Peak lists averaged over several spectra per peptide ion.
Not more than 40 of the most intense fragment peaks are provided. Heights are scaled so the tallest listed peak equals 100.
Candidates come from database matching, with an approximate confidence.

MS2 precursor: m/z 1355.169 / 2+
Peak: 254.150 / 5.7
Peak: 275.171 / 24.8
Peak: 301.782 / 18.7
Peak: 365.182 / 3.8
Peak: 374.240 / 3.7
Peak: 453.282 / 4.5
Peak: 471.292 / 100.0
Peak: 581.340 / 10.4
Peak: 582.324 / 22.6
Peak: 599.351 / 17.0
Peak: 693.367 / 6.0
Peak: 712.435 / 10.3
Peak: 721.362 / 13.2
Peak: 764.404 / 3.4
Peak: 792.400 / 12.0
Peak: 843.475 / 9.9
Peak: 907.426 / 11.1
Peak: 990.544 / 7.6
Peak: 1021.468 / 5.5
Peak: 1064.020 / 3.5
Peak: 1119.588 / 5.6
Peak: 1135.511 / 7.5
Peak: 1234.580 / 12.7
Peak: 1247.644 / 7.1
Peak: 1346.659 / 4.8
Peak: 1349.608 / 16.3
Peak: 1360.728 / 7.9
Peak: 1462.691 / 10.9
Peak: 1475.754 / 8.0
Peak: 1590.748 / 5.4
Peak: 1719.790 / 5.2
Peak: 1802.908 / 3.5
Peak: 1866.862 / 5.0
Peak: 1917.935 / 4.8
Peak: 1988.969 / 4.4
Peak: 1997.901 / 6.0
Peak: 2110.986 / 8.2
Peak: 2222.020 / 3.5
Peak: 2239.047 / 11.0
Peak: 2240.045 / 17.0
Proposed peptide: IINGGEHADNNVDIQEFMIQPVGAK, probability 0.99
Modifications: none | Formula: C117H185N33O39S | Calculated mass: 2708.3228 Da | Explained intensity: 91% | Protein match: Enolase (eno, P0A6P9) | Position in protein: 153-177 | Protein's organism: Escherichia coli
Annotated peaks: 275.171 y3 | 374.240 y4 | 471.292 y5 | 599.351 y6 | 712.435 y7 | 843.475 y8 | 990.544 y9 | 1119.588 y10 | 1247.644 y11 | 1360.728 y12 | 1475.754 y13 | 1802.908 y16 | 1917.935 y17 | 1988.969 y18 | 721.362 b7 | 792.400 b8 | 907.426 b9 | 1021.468 b10 | 1135.511 b11 | 1234.580 b12 | 1349.608 b13 | 1462.691 b14 | 1590.748 b15 | 1719.790 b16 | 1866.862 b17 | 1997.901 b18 | 2110.986 b19 | 2239.047 b20 | 582.324 y6-NH3 | 2222.020 b20-NH3 | 693.367 a7 | 764.404 a8 | 1346.659 precursor-NH3^2 | 254.150 PVG internal | 2240.045 b20+i

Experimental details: The biological source of the sample is Escherichia coli. Precursor fragmentation: HCD.